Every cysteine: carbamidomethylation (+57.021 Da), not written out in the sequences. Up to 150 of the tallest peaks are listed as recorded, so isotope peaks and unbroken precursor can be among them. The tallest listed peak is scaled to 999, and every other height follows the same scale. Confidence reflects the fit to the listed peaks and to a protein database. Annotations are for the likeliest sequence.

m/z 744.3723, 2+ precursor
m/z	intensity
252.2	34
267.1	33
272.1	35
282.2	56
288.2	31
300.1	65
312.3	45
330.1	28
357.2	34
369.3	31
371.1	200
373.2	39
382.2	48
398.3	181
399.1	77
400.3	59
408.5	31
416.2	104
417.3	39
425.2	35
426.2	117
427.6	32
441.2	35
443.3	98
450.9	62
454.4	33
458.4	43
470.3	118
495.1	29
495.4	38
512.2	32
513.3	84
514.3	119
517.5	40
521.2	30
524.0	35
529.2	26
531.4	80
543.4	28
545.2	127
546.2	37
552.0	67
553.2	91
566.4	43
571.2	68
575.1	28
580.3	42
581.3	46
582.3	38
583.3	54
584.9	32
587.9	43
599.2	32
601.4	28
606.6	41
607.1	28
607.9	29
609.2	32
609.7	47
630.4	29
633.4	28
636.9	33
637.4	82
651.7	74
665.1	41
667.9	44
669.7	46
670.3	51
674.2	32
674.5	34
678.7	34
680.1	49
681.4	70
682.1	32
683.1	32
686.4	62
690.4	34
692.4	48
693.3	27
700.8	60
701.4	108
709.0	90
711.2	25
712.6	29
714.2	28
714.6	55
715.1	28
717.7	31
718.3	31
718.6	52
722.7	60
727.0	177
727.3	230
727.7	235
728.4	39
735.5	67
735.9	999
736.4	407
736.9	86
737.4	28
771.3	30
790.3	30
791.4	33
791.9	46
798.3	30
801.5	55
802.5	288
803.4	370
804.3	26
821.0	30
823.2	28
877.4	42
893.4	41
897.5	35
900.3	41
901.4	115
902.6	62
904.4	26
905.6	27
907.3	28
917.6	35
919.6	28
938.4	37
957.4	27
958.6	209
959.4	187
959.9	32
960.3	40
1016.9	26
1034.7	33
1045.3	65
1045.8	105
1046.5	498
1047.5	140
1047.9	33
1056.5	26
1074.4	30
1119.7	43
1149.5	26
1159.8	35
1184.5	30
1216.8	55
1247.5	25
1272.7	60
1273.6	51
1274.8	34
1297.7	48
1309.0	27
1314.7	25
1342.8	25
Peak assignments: 288.2: y2 | 416.2: y3 | 545.2: y4 | 802.5: y6 | 901.4: y7 | 958.6: y8 | 1045.8: y9 | 1272.7: y12 | 330.1: b4 | 443.3: b5 | 686.4: b8 | 398.3: y3-H2O | 514.3: y9-H2O++ | 425.2: b5-H2O | 426.2: b5-NH3 | 512.2: b6-H2O | 513.3: b6-NH3 | 735.9: parent-H2O++ | 417.3: y3 13C | 546.2: y4 13C | 902.6: y7 13C | 1273.6: y12 13C
Top hit: QSGGISGVEQEQIR [0.99]
PTMs: none; Explained intensity: 29%; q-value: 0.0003; From protein: SAP domain-containing protein (AB1Y20_009436, A0AB34K5P4); Observed mass: 1486.730 Da

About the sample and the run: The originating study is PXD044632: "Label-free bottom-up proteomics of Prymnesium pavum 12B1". This sample is of Prymnesium parvum origin. Bottom-up label-free proteomics of the haptophyte alga Prymnesium parvum strain 12B1, aimed at finding tryptic peptides that confirm expression of the putative giant PKZILLA polyketide synthase proteins. One cell pellet was digested and injected three times as technical replicates. Sample details: strain: 12B1; material: lyophilized cell pellet; extract: tryptic peptides (urea/SDS lysate). Digested with trypsin. Precursors were fragmented using CID; instrument: Orbitrap Fusion. Fragment masses are of low resolution, good to about 0.5 m/z.